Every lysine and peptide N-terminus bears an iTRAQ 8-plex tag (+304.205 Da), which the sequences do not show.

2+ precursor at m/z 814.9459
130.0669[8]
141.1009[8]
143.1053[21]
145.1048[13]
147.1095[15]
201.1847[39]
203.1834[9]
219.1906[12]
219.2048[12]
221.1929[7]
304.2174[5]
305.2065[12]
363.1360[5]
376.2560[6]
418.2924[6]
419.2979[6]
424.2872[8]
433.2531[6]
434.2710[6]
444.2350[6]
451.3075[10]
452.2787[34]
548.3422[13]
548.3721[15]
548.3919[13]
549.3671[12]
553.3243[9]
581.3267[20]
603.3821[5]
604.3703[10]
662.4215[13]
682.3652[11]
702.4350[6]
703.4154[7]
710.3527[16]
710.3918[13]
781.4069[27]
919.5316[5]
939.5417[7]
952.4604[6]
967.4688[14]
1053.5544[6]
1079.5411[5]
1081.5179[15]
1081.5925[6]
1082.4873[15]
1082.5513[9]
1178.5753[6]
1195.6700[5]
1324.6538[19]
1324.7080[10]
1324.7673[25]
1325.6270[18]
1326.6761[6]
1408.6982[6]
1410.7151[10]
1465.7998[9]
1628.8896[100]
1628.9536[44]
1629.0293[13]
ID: FEEAWNPK (confidence 99%)
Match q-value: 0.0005
Organism: Thermococcus eurythermalis
Measured neutral mass: 1627.877 Da
Order taken from the database: none
Identified fragments:
451.3075,y1
548.3721,y2
662.4215,y3
919.5316,y5
452.2787,b1
581.3267,b2
710.3527,b3
781.4069,b4
967.4688,b5
1081.5179,b6
1178.5753,b7
424.2872,a1
553.3243,a2
682.3652,a3
1628.8896,precursor
305.2065,tag ion

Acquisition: Species sampled: Thermococcus eurythermalis. Cells lysed in urea/thiourea/CHAPS buffer, reduced, alkylated and acetone-precipitated; trypsin digest; 8-plex iTRAQ labelling; SCX fractionation into 20 fractions; nano-LC C18 reversed-phase, TripleTOF 5600, IDA positive mode. Sample conditions: strain: A501; material: cells; medium: Thermococcales rich medium; time: mid-exponential phase; mixed conditions: pH 4, pH 7 (control), pH 9; genome: CP008887-CP008888. Proteolytic enzyme: trypsin. The measurements were made on TripleTOF 5600.